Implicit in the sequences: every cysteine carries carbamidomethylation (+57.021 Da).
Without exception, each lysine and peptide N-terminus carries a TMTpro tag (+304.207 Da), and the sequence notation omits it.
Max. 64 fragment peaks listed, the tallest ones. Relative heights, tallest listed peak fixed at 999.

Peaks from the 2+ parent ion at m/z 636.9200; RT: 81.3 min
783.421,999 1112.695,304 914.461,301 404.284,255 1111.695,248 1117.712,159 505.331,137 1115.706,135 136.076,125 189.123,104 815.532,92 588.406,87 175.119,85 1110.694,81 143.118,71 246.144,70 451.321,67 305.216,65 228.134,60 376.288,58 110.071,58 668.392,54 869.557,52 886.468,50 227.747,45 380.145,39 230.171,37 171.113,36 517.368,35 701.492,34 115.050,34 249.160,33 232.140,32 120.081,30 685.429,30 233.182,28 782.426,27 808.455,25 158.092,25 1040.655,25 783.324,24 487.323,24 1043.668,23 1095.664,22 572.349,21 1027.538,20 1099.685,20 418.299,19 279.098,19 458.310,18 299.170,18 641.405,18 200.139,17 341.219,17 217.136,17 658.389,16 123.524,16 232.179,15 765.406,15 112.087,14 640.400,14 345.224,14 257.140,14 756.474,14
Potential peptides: {"VLAINILGR": "very high"}
Modifications: only the fixed ones
Mass error: +0.4 ppm
From protein: AP-1 complex subunit gamma-1 (AP1G1, O43747)
Protein positions: 307-315
Organism: Homo sapiens
Measured neutral mass: 1271.825 Da
Explained peaks:
783.421,999[none] 1112.695,304[none] 914.461,301[none] 404.284,255[b(1)] 1111.695,248[none] 1117.712,159[none] 505.331,137[none] 1115.706,135[none] 136.076,125[none] 189.123,104[none] 815.532,92[b(5)] 588.406,87[b(3)] 175.119,85[y(1)] 1110.694,81[none] 143.118,71[none] 246.144,70[none] 451.321,67[none] 305.216,65[tag ion] 228.134,60[none] 376.288,58[a(1)] 110.071,58[none] 668.392,54[none] 869.557,52[y(8)] 886.468,50[none] 227.747,45[none] 380.145,39[none] 230.171,37[none] 171.113,36[none] 517.368,35[b(2)] 701.492,34[b(4)] 115.050,34[none] 249.160,33[none] 232.140,32[y(2)] 120.081,30[none] 685.429,30[y(6)] 233.182,28[none] 782.426,27[none] 808.455,25[none] 158.092,25[y(1)-NH3] 1040.655,25[none] 783.324,24[none] 487.323,24[none] 1043.668,23[none] 1095.664,22[none] 572.349,21[y(5)] 1027.538,20[none] 1099.685,20[none] 418.299,19[none] 279.098,19[none] 458.310,18[y(4)] 299.170,18[none] 641.405,18[none] 200.139,17[none] 341.219,17[none] 217.136,17[none] 658.389,16[none] 123.524,16[none] 232.179,15[none] 765.406,15[none] 112.087,14[imm. R-NH3] 640.400,14[none] 345.224,14[y(3)] 257.140,14[none] 756.474,14[y(7)]

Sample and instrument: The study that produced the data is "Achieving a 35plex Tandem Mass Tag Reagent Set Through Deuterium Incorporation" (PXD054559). The sample originates from Homo sapiens. Experimental condition: material: cells. Digest: trypsin. Fragmentation used: HCD.